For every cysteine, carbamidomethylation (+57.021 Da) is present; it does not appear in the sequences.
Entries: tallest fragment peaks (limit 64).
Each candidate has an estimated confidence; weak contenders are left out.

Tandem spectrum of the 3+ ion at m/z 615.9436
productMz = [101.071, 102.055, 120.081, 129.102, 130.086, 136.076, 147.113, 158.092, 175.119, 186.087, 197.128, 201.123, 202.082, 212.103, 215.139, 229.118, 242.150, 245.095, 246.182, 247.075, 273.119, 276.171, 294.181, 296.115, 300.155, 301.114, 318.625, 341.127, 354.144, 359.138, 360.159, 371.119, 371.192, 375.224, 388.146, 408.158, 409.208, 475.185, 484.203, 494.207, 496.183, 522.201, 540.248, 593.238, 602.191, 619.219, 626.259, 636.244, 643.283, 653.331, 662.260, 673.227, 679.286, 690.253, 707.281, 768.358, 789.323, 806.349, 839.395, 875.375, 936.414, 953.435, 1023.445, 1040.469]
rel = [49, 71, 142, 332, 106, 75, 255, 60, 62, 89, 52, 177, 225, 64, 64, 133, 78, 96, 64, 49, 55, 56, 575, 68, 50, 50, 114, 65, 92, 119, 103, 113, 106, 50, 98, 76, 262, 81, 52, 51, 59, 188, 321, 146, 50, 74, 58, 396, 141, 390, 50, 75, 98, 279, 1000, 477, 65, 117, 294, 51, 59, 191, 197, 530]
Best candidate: NPM[Oxidation]YNAVSNADLMDFK - 0.98
Matched intensity: 87%
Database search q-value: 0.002
Peptide ends: one end was not made by the enzyme
Residues the ladder does not order: N1-P2
Fragment assignments: 120.08 is immonium F | 129.10 is y1-H2O | 130.09 is y1-NH3 | 136.08 is immonium Y | 147.11 is y1 | 158.09 is int NA-CO | 186.09 is int NA | 201.12 is int DL-CO | 202.08 is int SN | 212.10 is b2 | 229.12 is int DL | 245.10 is int PM[Oxidation] | 247.08 is int MD | 273.12 is int SNA | 276.17 is y2-H2O | 294.18 is y2 | 300.16 is int ADL | 301.11 is int NAD | 341.13 is b3-H2O | 359.14 is b3 | 360.16 is int DLM | 388.15 is int SNAD | 408.16 is int PM[Oxidation]Y | 409.21 is y3 | 475.19 is int DLMD | 494.21 is a4 | 496.18 is int M[Oxidation]YNA | 522.20 is b4 | 540.25 is y4 | 593.24 is int PM[Oxidation]YNA | 619.22 is b5-NH3 | 636.24 is b5 | 643.28 is b6-CH4SO | 653.33 is y5 | 679.29 is a6 | 690.25 is b6-NH3 | 707.28 is b6 | 768.36 is y6 | 789.32 is b7-NH3 | 806.35 is b7 | 839.40 is y7 | 875.38 is b8-H2O | 936.41 is y8-NH3 | 953.44 is y8 | 1023.45 is y9-NH3 | 1040.47 is y9

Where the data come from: Derived from Homo sapiens. Experimental condition: material: right atrium biopsy; clinical group: mitral valve regurgitation; fraction: 10. Protein cleavage by trypsin. Acquisition: HCD on Q Exactive.